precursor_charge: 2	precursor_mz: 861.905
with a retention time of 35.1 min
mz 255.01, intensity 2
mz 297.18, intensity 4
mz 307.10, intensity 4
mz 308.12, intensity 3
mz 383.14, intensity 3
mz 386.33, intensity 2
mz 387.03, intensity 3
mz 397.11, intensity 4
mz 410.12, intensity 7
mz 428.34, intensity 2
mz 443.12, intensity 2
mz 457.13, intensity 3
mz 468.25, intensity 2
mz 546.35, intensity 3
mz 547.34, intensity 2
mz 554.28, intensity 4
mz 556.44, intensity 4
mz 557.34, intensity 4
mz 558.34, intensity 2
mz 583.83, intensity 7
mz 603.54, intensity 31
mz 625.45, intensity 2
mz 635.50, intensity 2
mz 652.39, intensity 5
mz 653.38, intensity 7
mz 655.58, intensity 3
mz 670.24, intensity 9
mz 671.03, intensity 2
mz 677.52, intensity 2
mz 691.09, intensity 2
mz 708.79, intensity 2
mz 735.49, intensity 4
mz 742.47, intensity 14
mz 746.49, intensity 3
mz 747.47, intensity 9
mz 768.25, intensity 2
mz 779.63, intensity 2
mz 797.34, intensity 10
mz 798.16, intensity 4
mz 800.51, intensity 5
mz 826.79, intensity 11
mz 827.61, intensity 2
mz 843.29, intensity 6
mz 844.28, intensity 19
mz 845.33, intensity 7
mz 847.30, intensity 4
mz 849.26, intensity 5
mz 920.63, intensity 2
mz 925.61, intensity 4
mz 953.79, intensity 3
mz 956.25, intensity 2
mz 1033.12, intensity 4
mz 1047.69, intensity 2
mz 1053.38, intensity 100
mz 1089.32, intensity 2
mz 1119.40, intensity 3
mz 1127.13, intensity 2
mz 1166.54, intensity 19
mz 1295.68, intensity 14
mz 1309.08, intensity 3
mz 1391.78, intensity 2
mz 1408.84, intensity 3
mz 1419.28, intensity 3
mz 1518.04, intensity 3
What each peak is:
b3-H2O: 297.18
b4-H2O: 410.12
b4: 428.34
b5: 557.34
y9(2+): 583.83
b6-H2O: 652.39
b6-NH3: 653.38
b6: 670.24
y5: 742.47
y13(2+): 797.34
y8: 1053.38
y9: 1166.54
y10: 1295.68
y11: 1408.84
Best hit: ENAIEIPTLC(+57.02)YDER, probability 98%
Modified residues: carbamidomethylation on C10 | Share of listed intensity explained: 50% | Bonds covered: 6 of 13 | Organism: Acetobacterium wieringae

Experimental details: Species listed for the study: Acetobacterium wieringae and Anaerotignum neopropionicum DSM 3847. Sample conditions: strain: Acetobacterium wieringae strain JM + Anaerotignum neopropionicum DSM 3847; material: cell pellet; treatment: carbon monoxide with 20 mM acetate; medium: basal medium with 1 mM formate, 0.1 g/L yeast extract, 20 mM acetate, CO/N2/CO2 (50:30:20) headspace; time: day 4; extract: SDS lysate, in-gel trypsin digest; fraction: gel slice 1. Digestion of the proteins employed trypsin. Instrument and fragmentation method: LTQ Orbitrap, CID. Fragments were measured at unit resolution, so match them within 0.5 m/z.